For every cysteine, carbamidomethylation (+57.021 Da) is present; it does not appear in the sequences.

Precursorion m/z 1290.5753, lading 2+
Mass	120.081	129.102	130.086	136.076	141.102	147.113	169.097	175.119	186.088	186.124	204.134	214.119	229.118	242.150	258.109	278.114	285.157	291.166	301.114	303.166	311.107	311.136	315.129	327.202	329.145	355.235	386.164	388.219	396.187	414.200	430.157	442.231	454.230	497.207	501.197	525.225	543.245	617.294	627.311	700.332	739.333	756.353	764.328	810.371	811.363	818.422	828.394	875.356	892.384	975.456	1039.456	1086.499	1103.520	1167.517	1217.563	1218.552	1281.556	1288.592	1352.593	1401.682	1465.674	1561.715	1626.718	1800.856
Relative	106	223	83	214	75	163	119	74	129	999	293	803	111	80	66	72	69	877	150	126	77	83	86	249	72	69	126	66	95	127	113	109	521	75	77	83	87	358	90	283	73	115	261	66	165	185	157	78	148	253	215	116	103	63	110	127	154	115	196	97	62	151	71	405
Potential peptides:
1. NVLDGQEAQCLANQFQM[Oxidation]YYSGK: very high, 99%
Molecular formula: C110H166N30O38S2
Calculated monoisotopic mass: 2579.1421 Da
Explained intensity: 79%
Bonds covered: 17 of 21
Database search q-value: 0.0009
Observed mass: 2579.136 Da
Order taken from the database: N1-V2, G5-Q6, A8-C10
Interpreted peaks:
186.124 a2
291.166 y3
214.119 b2
454.230 y4
617.294 y5
204.134 y2
700.332 y6-CH4SO
764.328 y6
975.456 y8-CH4SO
327.202 b3
129.102 y1-H2O
1039.456 y8
136.076 immonium Y
1352.593 y11
147.113 y1
828.394 y7-CH4SO
1281.556 y10
1561.715 y13-CH4SO
301.114 DGQ internal
892.384 y7
186.088 GQ internal
414.200 LDGQ internal
756.353 b7
1288.592 y11-CH4SO
430.157 DGQE internal
229.118 LD internal
1217.563 y10-CH4SO
442.231 b4
120.081 immonium F
1103.520 y9-CH4SO
1401.682 y12-CH4SO
627.311 b6
315.129 GQE internal
311.136 QEA-H2O internal
130.086 y1-NH3
875.356 y7-NH3
311.107 M[Oxidation]Y internal
739.333 b7-NH3
329.145 QEA internal
810.371 b8-NH3
258.109 QE internal
1167.517 y9
1465.674 y12

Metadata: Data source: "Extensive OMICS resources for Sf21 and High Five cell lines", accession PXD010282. Species listed for the study: Spodoptera frugiperda and Trichoplusia ni. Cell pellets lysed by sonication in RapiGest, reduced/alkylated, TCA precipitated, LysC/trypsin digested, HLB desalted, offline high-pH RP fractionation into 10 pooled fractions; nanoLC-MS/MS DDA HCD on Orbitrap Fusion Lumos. Proteolysis was carried out with trypsin. Multiply charged fragments may be listed at their singly charged m/z, since the data were charge-deconvoluted.